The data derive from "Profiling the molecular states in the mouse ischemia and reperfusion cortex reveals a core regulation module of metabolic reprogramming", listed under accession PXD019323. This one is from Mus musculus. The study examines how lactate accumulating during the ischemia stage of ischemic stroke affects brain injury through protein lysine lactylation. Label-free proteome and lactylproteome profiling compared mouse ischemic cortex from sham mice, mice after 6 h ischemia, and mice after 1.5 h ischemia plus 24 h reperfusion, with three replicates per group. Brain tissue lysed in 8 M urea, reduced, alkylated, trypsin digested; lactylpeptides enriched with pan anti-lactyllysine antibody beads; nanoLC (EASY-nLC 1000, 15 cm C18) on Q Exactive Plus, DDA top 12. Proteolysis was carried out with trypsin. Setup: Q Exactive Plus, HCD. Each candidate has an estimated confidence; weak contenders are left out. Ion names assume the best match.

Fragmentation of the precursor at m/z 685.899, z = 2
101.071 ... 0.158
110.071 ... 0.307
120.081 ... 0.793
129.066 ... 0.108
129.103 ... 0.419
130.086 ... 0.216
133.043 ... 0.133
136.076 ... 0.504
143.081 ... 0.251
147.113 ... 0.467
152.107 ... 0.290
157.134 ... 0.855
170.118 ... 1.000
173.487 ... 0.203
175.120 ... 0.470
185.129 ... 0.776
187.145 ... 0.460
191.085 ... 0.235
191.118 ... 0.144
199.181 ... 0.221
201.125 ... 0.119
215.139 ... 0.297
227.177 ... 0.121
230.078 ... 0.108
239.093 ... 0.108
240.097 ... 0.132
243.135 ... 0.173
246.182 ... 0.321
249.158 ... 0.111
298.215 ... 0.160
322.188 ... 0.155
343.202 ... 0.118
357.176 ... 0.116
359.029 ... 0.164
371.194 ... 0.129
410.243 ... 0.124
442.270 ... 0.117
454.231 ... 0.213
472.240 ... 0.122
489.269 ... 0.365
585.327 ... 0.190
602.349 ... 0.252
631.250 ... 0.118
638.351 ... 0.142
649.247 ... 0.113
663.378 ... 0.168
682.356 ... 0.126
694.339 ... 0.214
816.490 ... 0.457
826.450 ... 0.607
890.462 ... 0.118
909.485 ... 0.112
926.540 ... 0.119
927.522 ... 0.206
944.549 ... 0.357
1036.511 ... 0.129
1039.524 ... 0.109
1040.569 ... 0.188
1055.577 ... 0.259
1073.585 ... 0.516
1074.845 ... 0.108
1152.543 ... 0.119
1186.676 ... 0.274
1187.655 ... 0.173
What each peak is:
- imm. Q, 101.071
- y1-H2O+, 129.103
- y1-NH3+, 130.086
- y1+, 147.113
- a2+, 157.134
- b2+, 185.129
- y2+, 246.182
- b3+, 298.215
- internal LNE, 357.176
- internal IEQ, 371.194
- internal K(+86.04)LN, 442.270
- y4-NH3+, 472.240
- y4+, 489.269
- y5-NH3+, 585.327
- y5+, 602.349
- y6+, 816.490
- y7-H2O+, 926.540
- y7-NH3+, 927.522
- y7+, 944.549
- y8-H2O+, 1055.577
- y8+, 1073.585
- y9+, 1186.676
Match: ALIEQK(+86.04)LNEVK
Confidence: very likely
Mods: hydroxyisobutyrylation on K6
Monoisotopic mass: 1369.7817 Da
Cleavages seen: 8 of 10
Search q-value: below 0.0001
Species: Mus musculus
Observed mass: 1369.783 Da